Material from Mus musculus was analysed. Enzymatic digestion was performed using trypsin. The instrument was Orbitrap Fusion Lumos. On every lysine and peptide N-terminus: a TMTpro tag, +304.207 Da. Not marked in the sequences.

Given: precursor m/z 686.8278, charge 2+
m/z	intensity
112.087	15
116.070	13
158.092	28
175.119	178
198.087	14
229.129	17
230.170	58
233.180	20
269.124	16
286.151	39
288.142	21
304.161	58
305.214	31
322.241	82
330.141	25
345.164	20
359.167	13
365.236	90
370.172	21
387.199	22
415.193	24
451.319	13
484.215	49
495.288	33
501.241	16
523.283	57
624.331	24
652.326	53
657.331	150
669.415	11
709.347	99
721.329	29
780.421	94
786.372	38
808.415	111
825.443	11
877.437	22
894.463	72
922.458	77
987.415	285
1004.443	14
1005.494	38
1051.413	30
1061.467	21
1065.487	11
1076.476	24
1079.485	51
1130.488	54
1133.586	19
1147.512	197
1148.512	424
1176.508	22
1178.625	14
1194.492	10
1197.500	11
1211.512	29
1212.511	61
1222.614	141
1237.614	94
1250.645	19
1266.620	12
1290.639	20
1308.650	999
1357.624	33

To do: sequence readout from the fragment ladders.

Precursor neutral mass is 1371.641 Da (m/z 686.8278, charge state 2+).

The y ions, taken from the C-terminus, build up from water plus a proton (19.018):
y1 175.119: +156.101 = R
y2 304.161: +129.042 = E
y? 721.329: +417.168 = a stretch that the mass alone does not identify
From: last y ion; to: whole peptide (MH+); difference: 651.32 = a stretch that the mass alone does not identify

The b-ion series, read from the N-terminus, with a start of 1.007 (one proton):
b? 523.283: +522.276 = a gap that could be A + M(+15.99), or M + S, after taking off the terminal +304.21
b? 652.326: +129.043 = E
b? 709.347: +57.021 = G
b? 808.415: +99.068 = V
b? 922.458: +114.043 = N
Final b -> MH+ less water: 432.18 = a stretch that the mass alone does not identify

The complement of y 304.161 lies 147.04 from b 922.458: M(+15.99)

From these steps alone: [gap 522.276]EGVNM[Oxidation]ER.

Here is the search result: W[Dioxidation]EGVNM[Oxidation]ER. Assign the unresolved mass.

522.276 Da is [TMTpro]-W[Dioxidation], whose residues add up to 522.276.
Whole peptide: calculated 1371.641 Da, measured 1371.641.

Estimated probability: 90%
Fragment ions:
- 112.087: Imm-R-NH3
- 158.092: y1-NH3
- 175.119: y1
- 286.151: y2-H2O
- 304.161: y2
- 305.214: cleaved tag
- 387.199: y3-CH4SO
- 495.288: a1
- 501.241: y4-CH4SO
- 523.283: b1
- 624.331: a2
- 652.326: b2
- 657.331: y6-CH4SO
- 709.347: b3
- 721.329: y6
- 780.421: a4
- 786.372: y7-CH4SO
- 808.415: b4
- 894.463: a5
- 922.458: b5
- 1005.494: b6-CH4SO